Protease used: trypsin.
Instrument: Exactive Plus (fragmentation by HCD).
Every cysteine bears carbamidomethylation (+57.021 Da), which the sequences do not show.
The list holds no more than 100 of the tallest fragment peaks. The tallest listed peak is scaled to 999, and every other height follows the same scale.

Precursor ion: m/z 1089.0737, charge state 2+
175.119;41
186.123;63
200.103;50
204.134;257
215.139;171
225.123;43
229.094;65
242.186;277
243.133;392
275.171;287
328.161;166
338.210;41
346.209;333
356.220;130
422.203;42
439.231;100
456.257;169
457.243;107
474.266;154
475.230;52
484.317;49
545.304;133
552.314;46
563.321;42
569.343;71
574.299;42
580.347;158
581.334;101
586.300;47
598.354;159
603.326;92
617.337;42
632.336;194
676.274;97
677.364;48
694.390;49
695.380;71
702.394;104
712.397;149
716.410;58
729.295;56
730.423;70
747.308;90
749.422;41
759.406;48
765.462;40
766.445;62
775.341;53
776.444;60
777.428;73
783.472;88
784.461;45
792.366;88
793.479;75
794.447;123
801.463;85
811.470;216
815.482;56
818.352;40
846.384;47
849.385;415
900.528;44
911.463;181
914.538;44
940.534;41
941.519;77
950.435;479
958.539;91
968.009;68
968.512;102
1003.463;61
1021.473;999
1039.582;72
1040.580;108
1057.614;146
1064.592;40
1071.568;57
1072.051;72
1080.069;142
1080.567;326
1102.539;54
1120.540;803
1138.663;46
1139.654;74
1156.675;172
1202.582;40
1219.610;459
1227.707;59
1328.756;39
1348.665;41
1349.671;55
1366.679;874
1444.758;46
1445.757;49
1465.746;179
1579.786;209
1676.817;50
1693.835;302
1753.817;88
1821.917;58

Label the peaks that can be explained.
y(2)-H2O+ 186.123, internal AQ 200.103, y(2)+ 204.134, a(2)+ 215.139, b(2)-H2O+ 225.123, internal NN 229.094, internal LK 242.186, b(2)+ 243.133, y(3)+ 275.171, internal NNV 328.161, b(3)-H2O+ 338.210, y(4)+ 346.209, b(3)+ 356.220, internal KNNV 456.257, y(5)-NH3+ 457.243, y(5)+ 474.266, internal NNVF 475.230, b(4)+ 484.317, y(6)+ 545.304, b(5)-H2O+ 580.347, b(5)-NH3+ 581.334, b(5)+ 598.354, y(7)+ 632.336, b(6)-H2O+ 694.390, b(6)+ 712.397, y(8)-NH3+ 775.341, a(7)+ 783.472, y(8)+ 792.366, b(7)-NH3+ 794.447, b(7)+ 811.470, y(9)+ 849.385, y(18)++ 911.463, y(10)+ 950.435, b(8)+ 958.539, y(19)++ 968.009, y(19)++ isotope 968.512, y(11)-H2O+ 1003.463, y(11)+ 1021.473, b(9)-NH3+ 1040.580, precursor-H2O++ 1080.069, precursor-NH3++ 1080.567, y(12)-H2O+ 1102.539, y(12)+ 1120.540, b(10)-H2O+ 1138.663, b(10)-NH3+ 1139.654, b(10)+ 1156.675, y(13)-NH3+ 1202.582, y(13)+ 1219.610, b(11)+ 1227.707, b(12)+ 1328.756, y(14)-H2O+ 1348.665, y(14)-H2O+ isotope 1349.671, y(14)+ 1366.679, y(15)+ 1465.746, y(16)+ 1579.786, y(17)-NH3+ 1676.817, y(17)+ 1693.835, y(18)+ 1821.917

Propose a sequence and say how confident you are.
ELLKNNVFVVATGCSAQAAGK
Certainty: 0.99

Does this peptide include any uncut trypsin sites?
Missed cleavages: 1; C-terminal to K4.